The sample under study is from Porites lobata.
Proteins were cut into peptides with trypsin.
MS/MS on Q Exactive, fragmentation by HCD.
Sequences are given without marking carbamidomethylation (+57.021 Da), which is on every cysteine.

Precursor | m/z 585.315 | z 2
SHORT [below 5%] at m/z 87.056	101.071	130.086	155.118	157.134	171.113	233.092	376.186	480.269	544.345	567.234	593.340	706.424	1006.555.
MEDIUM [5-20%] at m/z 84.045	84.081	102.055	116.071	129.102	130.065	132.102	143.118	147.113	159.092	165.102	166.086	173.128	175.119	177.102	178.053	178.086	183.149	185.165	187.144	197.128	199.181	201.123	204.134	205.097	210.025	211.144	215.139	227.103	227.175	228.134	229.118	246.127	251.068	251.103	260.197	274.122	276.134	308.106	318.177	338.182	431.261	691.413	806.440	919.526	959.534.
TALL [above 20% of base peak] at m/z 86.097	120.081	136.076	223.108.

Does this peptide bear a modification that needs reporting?
No.

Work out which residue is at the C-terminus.
K = lysine.

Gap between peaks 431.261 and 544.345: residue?
The gap is 113.084, which matches leucine or isoleucine (L/I), residue mass 113.084.

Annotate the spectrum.
147.113 → y1 +K
204.134 → y2 +G
318.177 → y3 +N
431.261 → y4 +L
544.345 → y5 +I
691.413 → y6 +F
806.440 → y7 +D
919.526 → y8 +L
1006.555 → y9 +S
251.103 → b2 +YS
129.102 → y1-H2O
130.086 → y1-NH3
233.092 → b2-H2O
223.108 → a2
173.128 → int. SL-CO
199.181 → int. IL-CO
201.123 → int. SL
227.175 → int. IL
228.134 → int. LN
229.118 → int. LD
376.186 → int. LDF
84.081 → imm(K-NH3)
86.097 → imm(L/I)
87.056 → imm(N)
120.081 → imm(F)
136.076 → imm(Y)

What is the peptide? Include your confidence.
#1 YSLDFILNGK | 99%

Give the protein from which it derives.
L-tryptophan decarboxylase PsiD-like domain-containing protein (PLOB_00027308, A0ABN8NT26), residues 283 to 292.

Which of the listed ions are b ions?
b2.

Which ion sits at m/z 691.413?
The ion at m/z 691.413 is y6, corresponding to the last 6 residues (FILNGK), charge 1+.

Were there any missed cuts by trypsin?
No missed cleavages.